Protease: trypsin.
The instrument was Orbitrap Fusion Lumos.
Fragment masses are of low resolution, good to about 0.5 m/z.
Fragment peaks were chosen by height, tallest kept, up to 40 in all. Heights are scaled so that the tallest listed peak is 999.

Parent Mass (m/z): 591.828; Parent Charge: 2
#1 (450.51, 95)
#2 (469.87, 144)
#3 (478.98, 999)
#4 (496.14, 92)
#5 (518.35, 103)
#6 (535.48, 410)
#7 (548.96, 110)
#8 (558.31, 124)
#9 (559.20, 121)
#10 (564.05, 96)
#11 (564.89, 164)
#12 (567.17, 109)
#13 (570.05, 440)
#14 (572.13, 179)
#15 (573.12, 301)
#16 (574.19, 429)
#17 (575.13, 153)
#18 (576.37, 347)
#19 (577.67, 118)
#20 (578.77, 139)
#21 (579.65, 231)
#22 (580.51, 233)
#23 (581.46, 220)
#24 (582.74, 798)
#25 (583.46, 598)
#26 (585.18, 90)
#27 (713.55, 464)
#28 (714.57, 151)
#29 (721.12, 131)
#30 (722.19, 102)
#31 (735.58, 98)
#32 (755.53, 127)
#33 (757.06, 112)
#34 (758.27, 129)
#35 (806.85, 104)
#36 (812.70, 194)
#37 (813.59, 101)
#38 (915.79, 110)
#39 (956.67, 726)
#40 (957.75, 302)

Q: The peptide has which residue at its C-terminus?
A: Lysine (K).

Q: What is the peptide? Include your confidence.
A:
- LLGSVHQATEK	confident, 99%

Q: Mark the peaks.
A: {"576.37": "y5", "713.55": "y6", "812.70": "y7", "450.51": "y8^2", "956.67": "y9", "478.98": "y9^2", "535.48": "y10^2", "735.58": "b7", "582.74": "parent-H2O^2", "714.57": "y6+i", "813.59": "y7+i", "957.75": "y9+i"}

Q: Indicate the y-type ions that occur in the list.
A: y5, y6, y7, y8, y9 and y10.

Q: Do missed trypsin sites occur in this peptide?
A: No missed sites.